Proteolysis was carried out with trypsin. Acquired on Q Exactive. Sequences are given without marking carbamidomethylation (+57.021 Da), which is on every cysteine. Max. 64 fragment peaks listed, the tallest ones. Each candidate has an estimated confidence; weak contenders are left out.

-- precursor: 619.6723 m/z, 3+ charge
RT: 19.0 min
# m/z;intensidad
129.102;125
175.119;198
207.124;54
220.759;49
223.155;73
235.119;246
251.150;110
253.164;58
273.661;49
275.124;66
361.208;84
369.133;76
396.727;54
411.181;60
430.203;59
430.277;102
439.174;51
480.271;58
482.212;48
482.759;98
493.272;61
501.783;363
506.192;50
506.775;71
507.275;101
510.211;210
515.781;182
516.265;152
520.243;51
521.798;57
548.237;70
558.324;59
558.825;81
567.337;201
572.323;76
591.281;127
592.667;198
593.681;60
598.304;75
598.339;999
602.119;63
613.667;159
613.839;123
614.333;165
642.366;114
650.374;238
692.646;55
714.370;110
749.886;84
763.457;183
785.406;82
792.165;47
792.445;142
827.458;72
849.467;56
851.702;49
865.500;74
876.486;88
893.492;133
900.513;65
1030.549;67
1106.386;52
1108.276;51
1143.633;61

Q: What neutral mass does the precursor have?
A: Result 1855.995 Da; calc: (m/z − 1.00728) × 3.

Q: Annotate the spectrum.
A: 175.119 is y1 | 430.277 is y4 | 567.337 is y5 | 714.370 is y6 | 827.458 is y7 | 482.759 is y8(2+) | 361.208 is b6(2+) | 792.445 is b7 | 396.727 is b7(2+) | 893.492 is b8 | 1030.549 is b9 | 515.781 is b9(2+) | 1143.633 is b10 | 572.323 is b10(2+) | 749.886 is b13(2+) | 785.406 is b14(2+) | 650.374 is y6-CH4SO | 763.457 is y7-CH4SO | 900.513 is y8-CH4SO | 253.164 is b2-NH3 | 506.775 is b9-H2O(2+) | 865.500 is a8 | 598.339 is precursor-CH4SO(3+) | 613.667 is precursor-H2O(3+)

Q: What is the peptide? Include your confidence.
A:
  IRLNHSATHLM(ox)HAALR 99%

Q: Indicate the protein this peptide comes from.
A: Alanine--tRNA ligase (alaS, Q8X3W8), residues 560 to 575.